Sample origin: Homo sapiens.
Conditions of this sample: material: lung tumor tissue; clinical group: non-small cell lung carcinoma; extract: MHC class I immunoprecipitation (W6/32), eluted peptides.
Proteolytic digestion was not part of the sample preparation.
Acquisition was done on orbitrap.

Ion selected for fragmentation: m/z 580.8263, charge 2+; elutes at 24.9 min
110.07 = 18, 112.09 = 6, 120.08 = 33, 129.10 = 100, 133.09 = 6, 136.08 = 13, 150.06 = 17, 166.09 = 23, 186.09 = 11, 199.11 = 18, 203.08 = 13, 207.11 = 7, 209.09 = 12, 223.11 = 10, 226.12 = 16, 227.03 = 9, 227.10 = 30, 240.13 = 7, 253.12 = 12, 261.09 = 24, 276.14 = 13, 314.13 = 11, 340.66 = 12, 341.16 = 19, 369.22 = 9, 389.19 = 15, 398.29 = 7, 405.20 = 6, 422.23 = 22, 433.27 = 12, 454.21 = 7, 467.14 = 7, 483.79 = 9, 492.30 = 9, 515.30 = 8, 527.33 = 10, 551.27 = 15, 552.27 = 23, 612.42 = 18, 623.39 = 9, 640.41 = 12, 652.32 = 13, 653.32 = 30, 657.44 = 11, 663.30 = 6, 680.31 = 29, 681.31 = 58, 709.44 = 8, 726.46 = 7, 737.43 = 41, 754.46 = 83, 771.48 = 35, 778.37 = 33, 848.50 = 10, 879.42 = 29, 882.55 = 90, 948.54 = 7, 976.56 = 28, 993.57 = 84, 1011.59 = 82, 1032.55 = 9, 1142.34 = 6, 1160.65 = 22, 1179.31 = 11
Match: KLRELNKEM
Reliability: near certain, 99%
Calculated mass: 1159.6383 Da; Protein: Ribosome-binding protein 1 (RRBP1, Q9P2E9); Position in protein: 722-730; Neutral mass: 1159.638 Da; Order taken from the database: L2-R3
Ions assigned:
882.55  b(7)
754.46  b(6)
1011.59  b(8)
737.43  b(6)-NH3
261.09  y(2)-H2O
1160.65  prec
612.42  a(5)
150.06  y(1)
389.19  y(3)-H2O
433.27  b(7)-NH3^2+
640.41  b(5)
527.33  b(4)
1032.55  y(8)
369.22  b(6)-NH3^2+
623.39  b(5)-NH3
398.29  b(3)
726.46  a(6)
112.09  Imm-R-NH3